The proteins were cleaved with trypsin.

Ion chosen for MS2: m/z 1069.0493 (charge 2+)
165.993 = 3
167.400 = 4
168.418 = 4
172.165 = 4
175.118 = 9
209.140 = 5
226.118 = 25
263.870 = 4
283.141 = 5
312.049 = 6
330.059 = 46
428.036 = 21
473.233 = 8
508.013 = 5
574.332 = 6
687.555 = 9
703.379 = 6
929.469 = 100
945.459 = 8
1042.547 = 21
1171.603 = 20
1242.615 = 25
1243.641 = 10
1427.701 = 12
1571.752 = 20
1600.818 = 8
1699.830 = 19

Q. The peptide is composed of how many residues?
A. 21 residues in total.

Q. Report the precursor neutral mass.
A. 2136.084 Da, calculated as (m/z − 1.00728) × 2.

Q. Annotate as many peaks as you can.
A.
  929.47 y8
  1242.62 y11
  226.12 internal PQ
  1042.55 y9
  1171.60 y10
  1571.75 y15
  1699.83 y17
  1427.70 y13
  175.12 y1
  703.38 y6
  574.33 y5
  283.14 internal PQG

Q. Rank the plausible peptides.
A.
1) VLPQGAGSGQAELPEEAVQTR [very strong, 99%]